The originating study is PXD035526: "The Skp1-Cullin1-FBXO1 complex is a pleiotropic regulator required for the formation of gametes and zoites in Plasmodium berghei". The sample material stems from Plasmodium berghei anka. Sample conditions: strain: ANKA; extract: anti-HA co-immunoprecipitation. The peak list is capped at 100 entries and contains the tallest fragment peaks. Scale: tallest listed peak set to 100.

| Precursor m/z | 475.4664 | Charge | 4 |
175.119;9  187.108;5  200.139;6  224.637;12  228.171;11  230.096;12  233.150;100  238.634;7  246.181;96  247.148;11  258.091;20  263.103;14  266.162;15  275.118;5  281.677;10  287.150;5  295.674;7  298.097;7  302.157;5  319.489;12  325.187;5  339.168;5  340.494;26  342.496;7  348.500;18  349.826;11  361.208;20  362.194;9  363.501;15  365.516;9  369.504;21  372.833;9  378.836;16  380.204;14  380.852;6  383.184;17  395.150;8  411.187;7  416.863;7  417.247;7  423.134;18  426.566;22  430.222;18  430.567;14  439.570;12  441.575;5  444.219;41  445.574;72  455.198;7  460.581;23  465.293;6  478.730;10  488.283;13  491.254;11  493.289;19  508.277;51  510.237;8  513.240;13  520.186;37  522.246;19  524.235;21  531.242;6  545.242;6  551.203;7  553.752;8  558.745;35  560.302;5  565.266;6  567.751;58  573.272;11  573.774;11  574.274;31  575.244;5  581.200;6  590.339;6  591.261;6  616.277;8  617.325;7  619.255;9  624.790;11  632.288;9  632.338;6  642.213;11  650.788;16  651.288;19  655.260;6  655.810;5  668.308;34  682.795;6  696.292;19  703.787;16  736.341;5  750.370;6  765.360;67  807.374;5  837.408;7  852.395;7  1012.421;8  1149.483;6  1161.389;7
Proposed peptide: HKNIPC(cam)HC(cam)SPC(cam)FDVK
Confidence: secure, 99%
Runners-up: none
Chemical formula: C80H123N25O23S3; Precursor mass error: -1.1 ppm; Share of listed intensity explained: 53%; Bonds covered: 12 of 14; Residues the ladder does not order: H1-K2, V14-K15
Marked peaks:
m/z 246.18: y2
m/z 361.21: y3
m/z 508.28: y4
m/z 668.31: y5
m/z 765.36: y6
m/z 383.18: y6 2+
m/z 852.40: y7
m/z 1012.42: y8
m/z 1149.48: y9
m/z 575.24: y9 2+
m/z 655.26: y10 2+
m/z 703.79: y11 2+
m/z 266.16: b2
m/z 380.20: b3
m/z 493.29: b4
m/z 247.15: b4 2+
m/z 590.34: b5
m/z 295.67: b5 2+
m/z 750.37: b6
m/z 444.22: b7 2+
m/z 524.24: b8 2+
m/z 349.83: b8 3+
m/z 567.75: b9 2+
m/z 378.84: b9 3+
m/z 616.28: b10 2+
m/z 411.19: b10 3+
m/z 696.29: b11 2+
m/z 228.17: y2-H2O
m/z 491.25: y4-NH3
m/z 651.29: y5-NH3
m/z 362.19: b3-H2O
m/z 238.63: b4-NH3 2+
m/z 558.75: b9-H2O 2+
m/z 465.29: a4
m/z 230.10: PC(cam)-CO internal
m/z 258.09: PC(cam) internal
m/z 263.10: FD internal
m/z 298.10: C(cam)H internal
m/z 325.19: NIP internal
m/z 395.15: PC(cam)H internal
m/z 423.13: C(cam)FD internal
m/z 520.19: PC(cam)FD internal
m/z 619.26: PC(cam)FDV internal
m/z 642.21: PC(cam)HC(cam)S internal